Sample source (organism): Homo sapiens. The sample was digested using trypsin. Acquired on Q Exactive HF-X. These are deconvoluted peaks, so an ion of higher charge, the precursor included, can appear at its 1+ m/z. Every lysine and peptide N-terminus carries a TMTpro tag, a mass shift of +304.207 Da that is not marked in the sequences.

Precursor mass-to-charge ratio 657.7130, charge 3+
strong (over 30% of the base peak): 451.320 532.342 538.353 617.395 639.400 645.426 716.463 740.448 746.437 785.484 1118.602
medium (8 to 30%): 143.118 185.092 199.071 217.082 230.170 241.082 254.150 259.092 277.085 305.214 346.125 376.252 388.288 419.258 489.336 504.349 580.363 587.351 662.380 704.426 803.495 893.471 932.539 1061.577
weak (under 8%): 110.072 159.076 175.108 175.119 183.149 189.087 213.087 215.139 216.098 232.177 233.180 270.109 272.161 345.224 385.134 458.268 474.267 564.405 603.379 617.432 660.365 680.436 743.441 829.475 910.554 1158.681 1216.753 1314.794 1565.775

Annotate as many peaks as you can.
ion	m/z
int. AS	159.076
int. TS	189.087
int. SE-H2O	199.071
int. IT	215.139
int. SE	217.082
int. EE-H2O	241.082
int. LAS-H2O	254.150
int. EE	259.092
int. LAS	272.161
cleaved tag	305.214
int. SEE	346.125
b1+	419.258
y1+	451.320
a2+	504.349
b2+	532.342
y2+	538.353
a3+	617.432
y3+	639.400
b3+	645.426
b4+	716.463
y4+	740.448
b5-H2O+	785.484
b5+	803.495
y6+	910.554
b6+	932.539
b7+	1061.577
b8+	1118.602

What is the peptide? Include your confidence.
1. NLLASEEGITTSK [99%]

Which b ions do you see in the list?
b1, b2, b3, b4, b5, b6, b7 and b8.